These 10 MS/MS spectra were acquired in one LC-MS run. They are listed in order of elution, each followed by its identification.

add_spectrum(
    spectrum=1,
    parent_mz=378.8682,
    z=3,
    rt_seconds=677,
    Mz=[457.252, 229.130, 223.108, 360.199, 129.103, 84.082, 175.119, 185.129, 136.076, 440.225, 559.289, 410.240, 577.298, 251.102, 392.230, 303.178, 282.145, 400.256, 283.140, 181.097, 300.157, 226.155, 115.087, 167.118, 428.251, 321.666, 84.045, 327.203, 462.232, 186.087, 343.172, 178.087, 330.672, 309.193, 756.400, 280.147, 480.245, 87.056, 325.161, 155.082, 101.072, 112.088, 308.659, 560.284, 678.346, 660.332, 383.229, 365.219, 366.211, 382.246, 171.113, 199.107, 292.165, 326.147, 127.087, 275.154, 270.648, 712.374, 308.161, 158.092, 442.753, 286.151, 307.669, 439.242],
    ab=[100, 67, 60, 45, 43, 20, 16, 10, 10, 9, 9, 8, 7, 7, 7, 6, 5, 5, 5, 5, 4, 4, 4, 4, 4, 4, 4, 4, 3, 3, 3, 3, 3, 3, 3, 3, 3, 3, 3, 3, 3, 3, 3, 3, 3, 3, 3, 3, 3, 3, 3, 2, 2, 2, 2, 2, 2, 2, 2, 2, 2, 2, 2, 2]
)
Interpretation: SYKPTTPGQR
Certainty: 99%
Modified residues: none | Elemental formula: C49H79N15O16 | Intensity explained: 79% | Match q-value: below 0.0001
Ions assigned: 84.045 immonium Q-NH3 | 84.082 immonium K-NH3 | 101.072 immonium Q | 112.088 immonium R-NH3 | 127.087 internal PG-CO | 136.076 immonium Y | 155.082 internal PG | 158.092 y1-NH3 | 171.113 internal PT-CO | 175.119 y1 | 181.097 b3-H2O^2+ | 186.087 internal GQ | 199.107 internal PT | 223.108 a2 | 226.155 internal KP | 229.130 y4^2+ | 251.102 b2 | 270.648 y5-H2O^2+ | 280.147 b5-H2O^2+ | 282.145 internal PTT-H2O | 283.140 internal PGQ | 286.151 y2-NH3 | 292.165 internal YK | 300.157 internal PTT | 303.178 y2 | 309.193 internal KPT-H2O | 321.666 y6-NH3^2+ | 327.203 internal KPT | 330.672 b6-H2O^2+ | 343.172 y3-NH3 | 360.199 y3 | 428.251 internal KPTT | 439.242 y4-H2O | 440.225 y4-NH3 | 442.753 y8^2+ | 457.252 y4 | 559.289 b5-H2O | 577.298 b5 | 660.332 b6-H2O | 678.346 b6 | 756.400 y7

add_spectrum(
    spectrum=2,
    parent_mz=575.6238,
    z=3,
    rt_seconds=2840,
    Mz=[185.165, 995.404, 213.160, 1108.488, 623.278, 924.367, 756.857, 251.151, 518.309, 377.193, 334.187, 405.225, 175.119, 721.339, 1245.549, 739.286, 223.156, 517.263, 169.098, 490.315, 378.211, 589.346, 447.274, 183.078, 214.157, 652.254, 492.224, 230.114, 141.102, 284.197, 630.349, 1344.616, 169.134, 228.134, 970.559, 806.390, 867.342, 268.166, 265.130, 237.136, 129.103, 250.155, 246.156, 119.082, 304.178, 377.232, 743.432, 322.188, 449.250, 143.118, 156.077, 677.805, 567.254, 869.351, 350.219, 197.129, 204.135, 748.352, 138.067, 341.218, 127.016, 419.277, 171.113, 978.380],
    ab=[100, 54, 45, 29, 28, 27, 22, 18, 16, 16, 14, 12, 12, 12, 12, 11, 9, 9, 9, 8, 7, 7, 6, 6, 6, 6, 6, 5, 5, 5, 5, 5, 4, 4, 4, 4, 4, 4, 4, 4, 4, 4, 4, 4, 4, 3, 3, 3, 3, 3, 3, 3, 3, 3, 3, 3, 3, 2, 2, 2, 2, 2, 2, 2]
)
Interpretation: IVAPVHLAGQSC[Carbamidomethyl]DMAR
Certainty: 99%
Modified residues: carbamidomethylation on C12 | Elemental formula: C72H121N23O22S2 | Intensity explained: 82% | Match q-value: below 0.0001
Ions assigned: 141.102 internal AP-CO | 143.118 internal VA-CO | 169.098 internal AP | 169.134 internal PV-CO | 171.113 internal VA | 175.119 y1 | 185.165 a2 | 197.129 internal PV | 213.160 b2 | 223.156 internal HL-CO | 237.136 internal VH | 246.156 y2 | 251.151 internal HL | 268.166 internal VAP | 284.197 b3 | 322.188 internal HLA | 334.187 internal PVH | 350.219 internal VHL | 377.193 y3 | 405.225 internal APVH | 447.274 internal PVHL | 492.224 y4 | 518.309 internal PVHLA | 623.278 y11^2+ | 652.254 y5 | 721.339 y13^2+ | 739.286 y6 | 756.857 y14^2+ | 806.390 y15^2+ | 867.342 y7 | 924.367 y8 | 978.380 y9-NH3 | 995.404 y9 | 1108.488 y10 | 1245.549 y11 | 1344.616 y12

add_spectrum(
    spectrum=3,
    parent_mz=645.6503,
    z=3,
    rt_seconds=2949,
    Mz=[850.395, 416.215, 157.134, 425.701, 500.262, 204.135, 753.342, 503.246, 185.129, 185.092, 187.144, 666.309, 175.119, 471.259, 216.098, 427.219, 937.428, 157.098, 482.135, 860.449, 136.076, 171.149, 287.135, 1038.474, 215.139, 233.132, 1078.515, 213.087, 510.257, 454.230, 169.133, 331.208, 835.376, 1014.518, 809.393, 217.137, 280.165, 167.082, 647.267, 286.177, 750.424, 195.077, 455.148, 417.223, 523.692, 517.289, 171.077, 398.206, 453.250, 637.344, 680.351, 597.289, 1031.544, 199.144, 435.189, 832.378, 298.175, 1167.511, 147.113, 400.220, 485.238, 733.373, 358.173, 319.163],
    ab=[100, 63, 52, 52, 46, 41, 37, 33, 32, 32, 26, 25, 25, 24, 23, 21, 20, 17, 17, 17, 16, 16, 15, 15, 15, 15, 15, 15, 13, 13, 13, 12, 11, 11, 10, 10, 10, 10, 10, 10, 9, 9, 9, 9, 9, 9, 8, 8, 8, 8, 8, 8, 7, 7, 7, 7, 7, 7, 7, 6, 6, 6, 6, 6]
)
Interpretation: ALTNAPSIETSPSYSPDGK
Certainty: 99%
Modified residues: none | Elemental formula: C83H131N21O32 | Intensity explained: 70% | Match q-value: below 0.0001
Ions assigned: 136.076 immonium Y | 147.113 y1 | 157.098 internal PS-CO | 157.134 a2 | 167.082 internal PS-H2O | 185.092 internal PS | 185.129 b2 | 187.144 internal LT-CO | 204.135 y2 | 213.087 internal PD | 215.139 internal LT | 216.098 internal TN | 280.165 internal PSI-H2O | 286.177 b3 | 287.135 internal TNA | 298.175 internal PSI | 319.163 y3 | 398.206 y4-H2O | 400.220 b4 | 416.215 y4 | 425.701 y8^2+ | 427.219 internal PSIE | 435.189 internal SPSY | 453.250 b5-H2O | 454.230 b5-NH3 | 471.259 b5 | 485.238 y5-H2O | 503.246 y5 | 647.267 internal PSYSPD | 666.309 y6 | 753.342 y7 | 832.378 y8-H2O | 850.395 y8 | 937.428 y9 | 1038.474 y10 | 1167.511 y11

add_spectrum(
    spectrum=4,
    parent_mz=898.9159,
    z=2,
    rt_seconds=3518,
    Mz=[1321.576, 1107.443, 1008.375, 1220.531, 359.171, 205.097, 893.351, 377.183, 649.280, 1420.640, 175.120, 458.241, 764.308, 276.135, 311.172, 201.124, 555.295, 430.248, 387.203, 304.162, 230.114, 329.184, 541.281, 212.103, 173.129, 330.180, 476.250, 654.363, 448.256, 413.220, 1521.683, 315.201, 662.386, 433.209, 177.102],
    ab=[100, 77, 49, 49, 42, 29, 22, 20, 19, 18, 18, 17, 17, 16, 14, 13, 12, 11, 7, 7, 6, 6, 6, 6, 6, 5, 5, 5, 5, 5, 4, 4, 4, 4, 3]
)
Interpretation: FGATVTLVDEDSEEER
Certainty: 99%
Modified residues: none | Elemental formula: C75H117N19O32 | Intensity explained: 89% | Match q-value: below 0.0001
Ions assigned: 173.129 internal TV-CO | 175.120 y1 | 177.102 a2 | 201.124 internal TV | 205.097 b2 | 212.103 internal GAT-H2O | 230.114 internal GAT | 276.135 b3 | 304.162 y2 | 329.184 internal GATV | 359.171 b4-H2O | 377.183 b4 | 433.209 y3 | 448.256 a5 | 458.241 b5-H2O | 476.250 b5 | 649.280 y5 | 764.308 y6 | 893.351 y7 | 1008.375 y8 | 1107.443 y9 | 1220.531 y10 | 1321.576 y11 | 1420.640 y12 | 1521.683 y13

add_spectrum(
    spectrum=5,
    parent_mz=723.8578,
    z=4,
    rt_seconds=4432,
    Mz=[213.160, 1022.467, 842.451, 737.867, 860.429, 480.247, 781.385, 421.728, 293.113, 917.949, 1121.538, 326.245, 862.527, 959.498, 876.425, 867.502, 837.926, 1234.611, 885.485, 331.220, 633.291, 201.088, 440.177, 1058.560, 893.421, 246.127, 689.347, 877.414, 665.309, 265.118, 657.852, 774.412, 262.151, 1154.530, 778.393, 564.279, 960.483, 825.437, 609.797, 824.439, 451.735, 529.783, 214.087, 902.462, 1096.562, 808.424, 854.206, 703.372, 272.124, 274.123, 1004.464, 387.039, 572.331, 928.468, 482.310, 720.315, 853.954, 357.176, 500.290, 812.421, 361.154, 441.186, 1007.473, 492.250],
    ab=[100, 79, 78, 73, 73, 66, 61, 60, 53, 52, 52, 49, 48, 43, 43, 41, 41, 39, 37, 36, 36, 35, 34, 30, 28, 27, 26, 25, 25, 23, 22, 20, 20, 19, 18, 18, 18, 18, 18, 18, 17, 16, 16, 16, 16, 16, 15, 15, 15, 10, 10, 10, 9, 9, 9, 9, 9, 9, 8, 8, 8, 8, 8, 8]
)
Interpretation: LLHHAMAQGVC[Carbamidomethyl]ISPSSVFDPEGLDRR
Certainty: 90%
Modified residues: carbamidomethylation on C11 | Elemental formula: C124H198N38O38S2 | Intensity explained: 42% | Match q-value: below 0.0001
Ions assigned: 272.124 internal SPS | 274.123 internal AMA | 331.220 y2 | 361.154 internal C[Carbamidomethyl]IS | 421.728 y7^2+ | 451.735 b8^2+ | 480.247 b9^2+ | 492.250 y13^3+ | 529.783 b10^2+ | 572.331 b5 | 609.797 b11^2+ | 633.291 internal PSSVFD | 689.347 y12^2+ | 703.372 b6 | 737.867 y13^2+ | 774.412 b7 | 781.385 y14^2+ | 824.439 y7-H2O | 825.437 y7-H2O isotope | 837.926 y15^2+ | 842.451 y7 | 902.462 b8 | 917.949 y16^2+ | 959.498 b9 | 1058.560 b10

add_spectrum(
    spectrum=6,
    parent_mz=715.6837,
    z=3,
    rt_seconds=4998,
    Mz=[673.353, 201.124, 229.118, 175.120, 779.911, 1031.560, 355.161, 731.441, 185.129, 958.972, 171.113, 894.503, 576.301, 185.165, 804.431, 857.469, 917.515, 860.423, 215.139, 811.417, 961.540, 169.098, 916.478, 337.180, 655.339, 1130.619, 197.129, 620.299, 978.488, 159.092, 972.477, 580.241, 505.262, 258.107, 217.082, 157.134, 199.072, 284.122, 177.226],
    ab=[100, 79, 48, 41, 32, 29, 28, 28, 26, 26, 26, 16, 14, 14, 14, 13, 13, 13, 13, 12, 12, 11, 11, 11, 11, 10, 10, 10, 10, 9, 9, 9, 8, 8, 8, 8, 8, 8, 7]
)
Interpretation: VEDQDGAGGWVHYSLLSGVR
Certainty: 90%
Modified residues: none | Elemental formula: C94H141N27O31 | Intensity explained: 42% | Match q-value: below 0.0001
Ions assigned: 159.092 immonium W | 175.120 y1 | 201.124 a2 | 229.118 b2 | 731.441 y7 | 779.911 y15^2+ | 894.503 y8 | 958.972 y18^2+ | 1031.560 y9 | 1130.619 y10

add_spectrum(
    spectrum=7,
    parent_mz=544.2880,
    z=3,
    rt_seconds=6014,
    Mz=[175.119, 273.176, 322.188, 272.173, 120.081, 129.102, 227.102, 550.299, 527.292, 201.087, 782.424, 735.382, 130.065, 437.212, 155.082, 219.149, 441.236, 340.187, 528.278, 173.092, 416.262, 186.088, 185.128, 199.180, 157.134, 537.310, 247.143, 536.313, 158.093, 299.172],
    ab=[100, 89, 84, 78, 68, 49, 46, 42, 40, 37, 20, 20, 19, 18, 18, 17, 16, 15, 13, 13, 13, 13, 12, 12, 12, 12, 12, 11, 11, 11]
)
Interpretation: EAPELLTAANALDFR
Certainty: 90%
Modified residues: none | Elemental formula: C72H115N19O24 | Intensity explained: 55% | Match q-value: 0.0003
Ions assigned: 120.081 immonium F | 157.134 internal AL-CO | 158.093 y1-NH3 | 173.092 a2 | 175.119 y1 | 185.128 internal AL | 186.088 internal AN | 201.087 b2 | 227.102 internal PE | 299.172 internal NAL | 322.188 y2 | 340.187 internal PEL | 437.212 y3 | 550.299 y4 | 735.382 y6

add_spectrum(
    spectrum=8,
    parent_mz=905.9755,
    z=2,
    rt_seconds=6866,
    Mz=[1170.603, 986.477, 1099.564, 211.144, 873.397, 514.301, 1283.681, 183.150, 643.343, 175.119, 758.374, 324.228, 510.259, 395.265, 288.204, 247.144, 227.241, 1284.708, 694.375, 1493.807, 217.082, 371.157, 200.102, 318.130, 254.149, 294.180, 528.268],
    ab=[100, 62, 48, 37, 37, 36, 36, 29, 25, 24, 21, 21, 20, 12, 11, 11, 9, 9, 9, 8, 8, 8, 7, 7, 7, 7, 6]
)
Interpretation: TDTPLIAILDDEPEIR
Certainty: 99%
Modified residues: none | Elemental formula: C79H131N19O29 | Intensity explained: 89% | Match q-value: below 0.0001
Ions assigned: 175.119 y1 | 183.150 internal PL-CO | 211.144 internal PL | 217.082 b2 | 288.204 y2 | 318.130 b3 | 324.228 internal PLI | 395.265 internal PLIA | 510.259 b5-H2O | 514.301 y4 | 528.268 b5 | 643.343 y5 | 694.375 b7-H2O | 758.374 y6 | 873.397 y7 | 986.477 y8 | 1099.564 y9 | 1170.603 y10 | 1283.681 y11

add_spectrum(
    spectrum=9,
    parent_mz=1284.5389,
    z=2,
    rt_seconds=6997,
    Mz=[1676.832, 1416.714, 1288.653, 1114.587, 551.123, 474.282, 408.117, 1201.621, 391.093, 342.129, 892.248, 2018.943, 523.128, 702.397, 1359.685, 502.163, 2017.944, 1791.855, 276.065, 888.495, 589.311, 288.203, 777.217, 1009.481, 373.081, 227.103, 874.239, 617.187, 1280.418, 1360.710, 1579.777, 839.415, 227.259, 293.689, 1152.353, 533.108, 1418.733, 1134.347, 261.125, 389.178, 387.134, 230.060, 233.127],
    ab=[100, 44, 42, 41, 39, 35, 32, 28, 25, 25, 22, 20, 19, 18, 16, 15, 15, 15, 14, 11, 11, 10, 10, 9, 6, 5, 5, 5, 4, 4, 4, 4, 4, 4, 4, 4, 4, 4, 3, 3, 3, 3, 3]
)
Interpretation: C[Carbamidomethyl]DDC[Carbamidomethyl]PEDPYGASSPESVLDWLR
Certainty: 99%
Modified residues: carbamidomethylation on C1 and carbamidomethylation on C4 | Elemental formula: C108H158N28O41S2 | Intensity explained: 91% | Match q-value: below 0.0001
Ions assigned: 227.103 internal PE | 233.127 internal PY-CO | 261.125 internal PY | 276.065 b2 | 288.203 y2 | 342.129 internal PED | 373.081 b3-H2O | 387.134 internal C[Carbamidomethyl]PE | 391.093 b3 | 474.282 y3 | 502.163 internal DC[Carbamidomethyl]PE | 523.128 a4 | 533.108 b4-H2O | 551.123 b4 | 589.311 y4 | 702.397 y5 | 777.217 b6 | 874.239 b7-H2O | 888.495 y7 | 892.248 b7 | 1009.481 y18^2+ | 1114.587 y9 | 1134.347 b9-H2O | 1152.353 b9 | 1201.621 y10 | 1280.418 b11 | 1288.653 y11 | 1359.685 y12 | 1416.714 y13 | 1579.777 y14 | 1676.832 y15 | 1791.855 y16 | 2017.944 y18 | 2018.943 y18 isotope

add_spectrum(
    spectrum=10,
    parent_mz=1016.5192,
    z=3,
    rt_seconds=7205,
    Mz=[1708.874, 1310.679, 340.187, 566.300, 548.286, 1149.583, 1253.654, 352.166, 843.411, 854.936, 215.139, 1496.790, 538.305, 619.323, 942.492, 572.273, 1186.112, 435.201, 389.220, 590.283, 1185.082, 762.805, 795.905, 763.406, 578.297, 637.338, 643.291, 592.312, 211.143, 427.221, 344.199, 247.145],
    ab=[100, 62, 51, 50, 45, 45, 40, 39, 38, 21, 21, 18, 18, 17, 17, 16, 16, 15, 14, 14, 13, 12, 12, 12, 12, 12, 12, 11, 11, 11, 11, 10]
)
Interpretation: LTFGFIAPLESYPDSVGPTLVGHATMAQK
Certainty: 90%
Modified residues: none | Elemental formula: C140H215N33O41S | Intensity explained: 82% | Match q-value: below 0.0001
Ions assigned: 211.143 internal PL | 215.139 b2 | 340.187 internal PLE | 344.199 b3-H2O | 352.166 internal FGF | 389.220 internal GFIA | 427.221 internal PLES | 538.305 a5 | 548.286 b5-H2O | 566.300 b5 | 578.297 y5 | 590.283 internal PLESY | 843.411 y8 | 854.936 y17^2+ | 942.492 y9 | 1149.583 y22^2+ | 1185.082 y23^2+ | 1253.654 y12 | 1310.679 y13 | 1496.790 y15 | 1708.874 y17

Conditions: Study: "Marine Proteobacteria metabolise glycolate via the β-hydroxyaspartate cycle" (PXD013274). The sample analysed here came from Paracoccus denitrificans PD1222. The enzyme used for digestion was trypsin. For these measurements the instrument was Q Exactive.